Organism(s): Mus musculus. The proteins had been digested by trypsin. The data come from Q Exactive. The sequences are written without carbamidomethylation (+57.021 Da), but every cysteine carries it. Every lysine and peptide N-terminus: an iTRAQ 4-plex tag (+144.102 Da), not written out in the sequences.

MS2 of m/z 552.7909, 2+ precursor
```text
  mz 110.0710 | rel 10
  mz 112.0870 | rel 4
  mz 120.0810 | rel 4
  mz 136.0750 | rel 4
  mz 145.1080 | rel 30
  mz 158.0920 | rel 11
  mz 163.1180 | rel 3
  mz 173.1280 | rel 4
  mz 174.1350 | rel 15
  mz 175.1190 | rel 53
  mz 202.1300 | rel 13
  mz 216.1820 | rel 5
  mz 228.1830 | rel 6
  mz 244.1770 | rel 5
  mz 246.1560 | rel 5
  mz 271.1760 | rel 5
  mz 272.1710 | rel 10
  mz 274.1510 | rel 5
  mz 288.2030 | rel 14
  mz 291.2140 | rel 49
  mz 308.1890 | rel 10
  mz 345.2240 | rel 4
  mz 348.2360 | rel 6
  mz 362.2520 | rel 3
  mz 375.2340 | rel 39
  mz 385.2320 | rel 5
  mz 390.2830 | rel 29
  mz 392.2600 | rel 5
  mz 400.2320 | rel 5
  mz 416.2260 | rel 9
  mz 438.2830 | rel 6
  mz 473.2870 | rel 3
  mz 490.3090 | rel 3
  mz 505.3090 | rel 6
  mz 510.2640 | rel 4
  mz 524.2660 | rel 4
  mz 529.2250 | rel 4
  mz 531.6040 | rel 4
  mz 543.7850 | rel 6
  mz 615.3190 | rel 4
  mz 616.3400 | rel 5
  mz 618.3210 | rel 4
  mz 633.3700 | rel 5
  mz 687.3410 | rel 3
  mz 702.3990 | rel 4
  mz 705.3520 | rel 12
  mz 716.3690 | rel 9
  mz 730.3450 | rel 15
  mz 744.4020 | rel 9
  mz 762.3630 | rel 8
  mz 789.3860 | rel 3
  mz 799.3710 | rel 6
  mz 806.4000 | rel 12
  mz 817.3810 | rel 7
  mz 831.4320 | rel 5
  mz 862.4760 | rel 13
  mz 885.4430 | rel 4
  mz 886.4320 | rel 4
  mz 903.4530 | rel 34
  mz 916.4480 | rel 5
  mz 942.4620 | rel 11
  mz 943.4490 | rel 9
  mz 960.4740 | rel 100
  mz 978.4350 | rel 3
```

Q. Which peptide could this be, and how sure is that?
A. GPTSQDSIR
Assignment confidence: almost certain
Other candidates: none found

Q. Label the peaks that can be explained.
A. {"175.1190": "y1", "288.2030": "y2", "375.2340": "y3", "618.3210": "y5", "705.3520": "y6", "806.4000": "y7", "903.4530": "y8", "202.1300": "b1", "400.2320": "b3", "615.3190": "b5", "730.3450": "b6", "817.3810": "b7", "158.0920": "y1-NH3", "271.1760": "y2-NH3", "687.3410": "y6-H2O", "885.4430": "y8-H2O", "886.4320": "y8-NH3", "799.3710": "b7-H2O", "174.1350": "a1", "789.3860": "a7", "543.7850": "parent-H2O++", "529.2250": "int(PTSQD)", "112.0870": "imm(R-NH3)", "145.1080": "whole tag"}

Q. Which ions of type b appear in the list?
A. b1, b3, b5, b6 and b7.

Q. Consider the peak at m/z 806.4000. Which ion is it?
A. m/z 806.4000 = y7; the last 7 residues (TSQDSIR), charge 1+.

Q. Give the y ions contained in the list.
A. y1, y2, y3, y5, y6, y7 and y8.